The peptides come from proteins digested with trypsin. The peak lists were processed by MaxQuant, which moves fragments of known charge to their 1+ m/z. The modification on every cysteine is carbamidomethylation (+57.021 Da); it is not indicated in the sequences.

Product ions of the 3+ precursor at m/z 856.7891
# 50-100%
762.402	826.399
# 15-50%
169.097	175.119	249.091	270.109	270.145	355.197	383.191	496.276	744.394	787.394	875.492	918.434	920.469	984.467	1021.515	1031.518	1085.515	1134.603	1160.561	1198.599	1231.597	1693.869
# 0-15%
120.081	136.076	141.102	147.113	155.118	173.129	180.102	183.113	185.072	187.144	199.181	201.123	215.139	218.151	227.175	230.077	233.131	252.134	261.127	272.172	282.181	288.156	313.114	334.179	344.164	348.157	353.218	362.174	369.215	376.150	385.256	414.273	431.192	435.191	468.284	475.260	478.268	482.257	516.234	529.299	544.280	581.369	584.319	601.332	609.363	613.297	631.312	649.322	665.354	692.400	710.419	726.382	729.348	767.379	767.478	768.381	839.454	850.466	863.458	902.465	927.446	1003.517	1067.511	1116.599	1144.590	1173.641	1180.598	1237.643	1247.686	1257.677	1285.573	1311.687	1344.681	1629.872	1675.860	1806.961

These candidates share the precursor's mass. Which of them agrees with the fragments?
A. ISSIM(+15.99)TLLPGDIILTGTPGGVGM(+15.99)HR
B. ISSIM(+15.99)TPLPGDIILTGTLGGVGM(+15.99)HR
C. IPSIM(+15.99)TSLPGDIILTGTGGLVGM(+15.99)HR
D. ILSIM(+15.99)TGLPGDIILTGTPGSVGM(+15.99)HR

The answer is A, ISSIM(+15.99)TLLPGDIILTGTPGGVGM(+15.99)HR. Count of matched b and y ions: 18 for A, 6 for B, 2 for C and 3 for D.

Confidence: near certain
Peak identities:
173.129	a2+
175.119	y1+
183.113	b2-H2O+
187.144	internal-TL-CO
199.181	internal-LL-CO
201.123	b2+
215.139	internal-TL
227.175	internal-LL
233.131	internal-IM(+15.99)-CO
249.091	internal-M(+15.99)T
261.127	internal-IM(+15.99)
270.109	internal-PGD
270.145	b3-H2O+
288.156	b3+
344.164	internal-IM(+15.99)T-H2O
348.157	internal-SIM(+15.99)
362.174	internal-IM(+15.99)T
383.191	internal-LPGD
435.191	internal-SSIM(+15.99)
475.260	internal-IM(+15.99)TL
496.276	internal-PGDII
516.234	y4+
609.363	internal-PGDIIL
631.312	b6-H2O+
649.322	b6+
729.348	y7+
744.394	b7-H2O+
762.402	b7+
826.399	y8+
875.492	b8+
920.469	y10-CH4SO+
927.446	y9+
984.467	y10+
1021.515	y11-CH4SO+
1067.511	y11-H2O+
1085.515	y11+
1116.599	a11+
1134.603	y12-CH4SO+
1144.590	b11+
1180.598	y12-H2O+
1198.599	y12+
1247.686	y13-CH4SO+
1257.677	b12+
1311.687	y13+
1629.872	y17-CH4SO+
1675.860	y17-H2O+
1693.869	y17+
1806.961	y18+